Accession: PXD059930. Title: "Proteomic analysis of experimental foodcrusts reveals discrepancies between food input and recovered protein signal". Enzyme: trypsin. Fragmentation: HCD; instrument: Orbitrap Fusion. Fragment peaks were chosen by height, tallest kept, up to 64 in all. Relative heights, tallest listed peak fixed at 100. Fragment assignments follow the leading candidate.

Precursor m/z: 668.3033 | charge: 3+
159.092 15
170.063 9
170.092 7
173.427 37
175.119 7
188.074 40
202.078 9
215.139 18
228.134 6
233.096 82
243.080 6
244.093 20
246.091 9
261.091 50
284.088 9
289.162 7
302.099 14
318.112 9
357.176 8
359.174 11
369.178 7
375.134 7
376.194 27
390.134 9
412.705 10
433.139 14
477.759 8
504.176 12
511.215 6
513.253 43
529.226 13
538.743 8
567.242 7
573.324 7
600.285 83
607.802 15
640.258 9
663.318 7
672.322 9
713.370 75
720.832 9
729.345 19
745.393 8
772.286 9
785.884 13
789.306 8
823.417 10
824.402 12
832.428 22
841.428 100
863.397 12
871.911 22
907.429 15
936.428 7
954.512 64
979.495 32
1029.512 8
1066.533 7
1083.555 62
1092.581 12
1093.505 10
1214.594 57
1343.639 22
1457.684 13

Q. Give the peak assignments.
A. {"y1+": 175.119, "int LN": 228.134, "a2+": 233.096, "b2-H2O+": 243.080, "int NE": 244.093, "b2+": 261.091, "int EGD-H2O": 284.088, "y2+": 289.162, "int EGD": 302.099, "b3+": 318.112, "int LNE": 357.176, "int NEM": 375.134, "y3+": 376.194, "int EME": 390.134, "y7-NH3++": 412.705, "b4+": 433.139, "y8++": 477.759, "int NEME": 504.176, "y4+": 513.253, "y5+": 600.285, "y10++": 607.802, "y11-H2O++": 663.318, "y11++": 672.322, "y6+": 713.370, "y12-NH3++": 720.832, "y12++": 729.345, "b7-NH3+": 772.286, "y13++": 785.884, "b7+": 789.306, "y7-H2O+": 823.417, "y7-NH3+": 824.402, "y7+": 841.428, "y15-NH3++": 863.397, "y15++": 871.911, "y16++": 936.428, "y8+": 954.512, "y9-NH3+": 1066.533, "y9+": 1083.555, "y10+": 1214.594, "y11+": 1343.639, "y12+": 1457.684}

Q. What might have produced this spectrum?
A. MEGDLNEMEIQLSHSNR
Reliability: very high
Other possibilities: -

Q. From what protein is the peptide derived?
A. Myosin heavy chain, fast skeletal muscle-like (LOC106593196, A0ABM3E517, Salmo salar), residues 1622 to 1638 (not unique: other genes encoding it, 21).

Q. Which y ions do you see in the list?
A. y1, y2, y3, y4, y5, y6, y7, y8, y9, y10, y11, y12, y13, y15 and y16.

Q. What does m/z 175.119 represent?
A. Identity of m/z 175.119: y1+ - the last residue (R), charge 1+.

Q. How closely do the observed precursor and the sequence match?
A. Calculation gives m/z 668.3034, hence an error of -0.2 ppm.